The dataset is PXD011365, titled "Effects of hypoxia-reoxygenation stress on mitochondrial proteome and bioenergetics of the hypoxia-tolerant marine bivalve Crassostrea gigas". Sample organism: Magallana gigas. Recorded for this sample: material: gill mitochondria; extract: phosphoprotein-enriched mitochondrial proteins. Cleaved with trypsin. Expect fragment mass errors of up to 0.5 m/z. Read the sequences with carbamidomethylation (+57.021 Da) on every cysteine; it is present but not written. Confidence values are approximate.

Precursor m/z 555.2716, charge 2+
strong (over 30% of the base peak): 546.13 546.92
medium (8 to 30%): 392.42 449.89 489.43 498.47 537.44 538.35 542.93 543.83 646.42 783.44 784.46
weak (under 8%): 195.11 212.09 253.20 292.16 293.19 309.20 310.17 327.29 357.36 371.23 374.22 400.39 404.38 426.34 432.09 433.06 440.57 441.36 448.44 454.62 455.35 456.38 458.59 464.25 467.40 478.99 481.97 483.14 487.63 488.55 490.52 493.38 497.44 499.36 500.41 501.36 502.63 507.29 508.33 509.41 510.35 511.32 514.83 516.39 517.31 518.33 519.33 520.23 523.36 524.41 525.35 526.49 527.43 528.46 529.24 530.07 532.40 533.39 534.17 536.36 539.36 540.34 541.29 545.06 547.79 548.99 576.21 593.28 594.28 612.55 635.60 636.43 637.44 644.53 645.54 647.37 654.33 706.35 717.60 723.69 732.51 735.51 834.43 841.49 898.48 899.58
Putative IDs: {"NPDHELQTR": "secure"}
Mods: none
Elemental formula: C45H72N16O17
Calculated monoisotopic mass: 1108.5261 Da
Mass error: +2.3 ppm
Share of listed intensity explained: 36%
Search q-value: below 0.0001
Observed mass: 1108.529 Da
Order not shown by the fragments: Q7-R9
Fragment ions: y3 = 404.38; y4 = 517.31; y5 = 646.42; y6 = 783.44; y6²⁺ = 392.42; y7 = 898.48; y7²⁺ = 449.89; y8²⁺ = 498.47; b5 = 593.28; y8-H2O²⁺ = 489.43; b3-H2O = 309.20; precursor-H2O²⁺ = 546.13; y4 isotope = 518.33; y5 isotope = 647.37; y6 isotope = 784.46; y7 isotope = 899.58